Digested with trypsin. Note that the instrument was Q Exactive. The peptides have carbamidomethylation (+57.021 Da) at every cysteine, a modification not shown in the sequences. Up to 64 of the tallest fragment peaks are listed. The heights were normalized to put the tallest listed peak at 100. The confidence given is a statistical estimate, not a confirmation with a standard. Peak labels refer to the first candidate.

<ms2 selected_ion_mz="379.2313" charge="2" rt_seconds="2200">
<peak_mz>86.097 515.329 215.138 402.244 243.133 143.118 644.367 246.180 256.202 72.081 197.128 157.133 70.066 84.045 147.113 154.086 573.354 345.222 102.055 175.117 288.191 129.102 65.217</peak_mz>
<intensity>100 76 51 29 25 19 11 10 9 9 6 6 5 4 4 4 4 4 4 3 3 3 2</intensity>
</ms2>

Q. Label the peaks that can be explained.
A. [(175.12, "y1"), (345.22, "y3"), (402.24, "y4"), (515.33, "y5"), (644.37, "y6"), (243.13, "b2"), (215.14, "a2"), (84.05, "E-H2O immonium"), (86.10, "L/I immonium"), (102.06, "E immonium")]

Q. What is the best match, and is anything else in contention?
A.
1) LELGLGR, confident

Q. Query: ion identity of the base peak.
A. m/z 86.097 is identified as L/I immonium, representing the immonium ion of leucine or isoleucine.

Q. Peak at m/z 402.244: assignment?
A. The signal at m/z 402.244 is annotated y4: the last 4 residues (GLGR), charge 1+.

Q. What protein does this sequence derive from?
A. Luciferase family protein (RAM_03290, A0A9R0U642), residues 106 to 112.